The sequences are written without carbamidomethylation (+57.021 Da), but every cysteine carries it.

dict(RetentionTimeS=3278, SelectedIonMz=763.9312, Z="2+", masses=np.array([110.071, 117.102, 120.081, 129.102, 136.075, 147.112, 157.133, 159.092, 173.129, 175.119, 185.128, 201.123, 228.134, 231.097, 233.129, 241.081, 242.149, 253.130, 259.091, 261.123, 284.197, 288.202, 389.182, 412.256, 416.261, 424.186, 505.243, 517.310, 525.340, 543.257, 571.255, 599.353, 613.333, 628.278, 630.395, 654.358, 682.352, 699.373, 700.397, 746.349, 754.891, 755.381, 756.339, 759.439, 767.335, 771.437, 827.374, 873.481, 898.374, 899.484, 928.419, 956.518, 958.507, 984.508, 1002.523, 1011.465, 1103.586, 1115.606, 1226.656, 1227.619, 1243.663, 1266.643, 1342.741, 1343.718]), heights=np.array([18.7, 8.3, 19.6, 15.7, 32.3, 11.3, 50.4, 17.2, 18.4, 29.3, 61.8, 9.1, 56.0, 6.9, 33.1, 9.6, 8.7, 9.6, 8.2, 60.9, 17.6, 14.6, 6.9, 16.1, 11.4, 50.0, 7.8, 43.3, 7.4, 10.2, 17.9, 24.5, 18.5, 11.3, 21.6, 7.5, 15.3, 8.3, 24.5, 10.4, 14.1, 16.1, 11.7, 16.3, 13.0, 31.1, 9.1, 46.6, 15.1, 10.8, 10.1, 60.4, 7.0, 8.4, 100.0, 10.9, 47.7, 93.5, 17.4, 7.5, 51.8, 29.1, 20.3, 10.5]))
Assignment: AIVQLENEITQLR - near certain
Mods: none | Elemental formula: C66H115N19O22 | Monoisotopic mass: 1525.8464 Da | Mass error: +0.9 ppm | Matched intensity: 47% | Cleavages seen: 11 of 12 | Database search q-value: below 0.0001 | Protein match: Pre-mRNA-splicing factor SPF27 (bcas2, A0A2U9BYG0) | Location: 198-210 | Species: Scophthalmus maximus | Neutral mass: 1525.848 Da | Stretches of unproven order: A1-I2
Fragment matches:
m/z 157.133: a2
m/z 175.119: y1
m/z 185.128: b2
m/z 228.134: internal VQ
m/z 242.149: internal QL
m/z 284.197: b3
m/z 288.202: y2
m/z 412.256: b4
m/z 416.261: y3
m/z 517.310: y4
m/z 525.340: b5
m/z 613.333: y10-H2O++
m/z 630.395: y5
m/z 759.439: y6
m/z 873.481: y7
m/z 984.508: y8-H2O
m/z 1002.523: y8
m/z 1115.606: y9
m/z 1243.663: y10
m/z 1342.741: y11
Another precursor seems to contribute: EEEELMFDWGDK/2 at m/z 764.32, with y1 147.112, b2 259.091, y4 505.243, y6 767.335, y7 898.374, y8 1011.465

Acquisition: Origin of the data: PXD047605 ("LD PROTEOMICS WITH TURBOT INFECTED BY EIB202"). The sample material stems from Scophthalmus maximus. Sample conditions: material: liver lipid droplets; time: 48 hours post-injection; treatment: PBS injection (control). Peptides were generated by digestion with trypsin. The mass spectrometer used was Q Exactive HF, with HCD as the fragmentation method.